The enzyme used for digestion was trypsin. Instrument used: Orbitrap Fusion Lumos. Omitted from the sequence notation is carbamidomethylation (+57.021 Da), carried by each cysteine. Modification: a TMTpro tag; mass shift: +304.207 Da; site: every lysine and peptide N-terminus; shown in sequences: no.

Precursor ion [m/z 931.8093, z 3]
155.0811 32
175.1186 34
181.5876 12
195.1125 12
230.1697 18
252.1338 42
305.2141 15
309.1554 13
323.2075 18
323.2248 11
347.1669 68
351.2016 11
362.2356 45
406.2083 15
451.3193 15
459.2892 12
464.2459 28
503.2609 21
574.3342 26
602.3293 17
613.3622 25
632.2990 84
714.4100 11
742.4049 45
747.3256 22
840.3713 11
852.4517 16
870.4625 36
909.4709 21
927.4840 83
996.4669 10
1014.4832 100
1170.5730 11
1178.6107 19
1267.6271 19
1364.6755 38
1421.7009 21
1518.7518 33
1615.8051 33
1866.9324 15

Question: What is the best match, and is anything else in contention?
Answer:
#1 GPPGEQGPPGPPGPPGVPGIDGIDGDR - secure

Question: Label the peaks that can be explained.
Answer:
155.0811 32 int(PG)
175.1186 34 y1
181.5876 12 ?
195.1125 12 int(PP)
230.1697 18 ?
252.1338 42 int(PPG)
305.2141 15 cleaved tag
309.1554 13 int(GPPG)
323.2075 18 ?
323.2248 11 ?
347.1669 68 y3
351.2016 11 int(PPGV)
362.2356 45 b1
406.2083 15 int(PGPPG)
451.3193 15 ?
459.2892 12 b2
464.2459 28 ?
503.2609 21 int(PPGPPG)
574.3342 26 ?
602.3293 17 ?
613.3622 25 b4
632.2990 84 y6
714.4100 11 a5
742.4049 45 b5
747.3256 22 y7
840.3713 11 ?
852.4517 16 b6-H2O
870.4625 36 b6
909.4709 21 b7-H2O
927.4840 83 b7
996.4669 10 y10-H2O
1014.4832 100 y10
1170.5730 11 y12
1178.6107 19 b10
1267.6271 19 y13
1364.6755 38 y14
1421.7009 21 y15
1518.7518 33 y16
1615.8051 33 y17
1866.9324 15 y20

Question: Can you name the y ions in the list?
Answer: y1, y3, y6, y7, y10, y12, y13, y14, y15, y16, y17 and y20.

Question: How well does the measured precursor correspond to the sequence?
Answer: Referenced to the computed m/z of 931.8091, the error is +0.2 ppm.

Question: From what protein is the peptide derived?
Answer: Collagen alpha-1(IX) chain (Col9a1, Q05722), residues 269 to 295.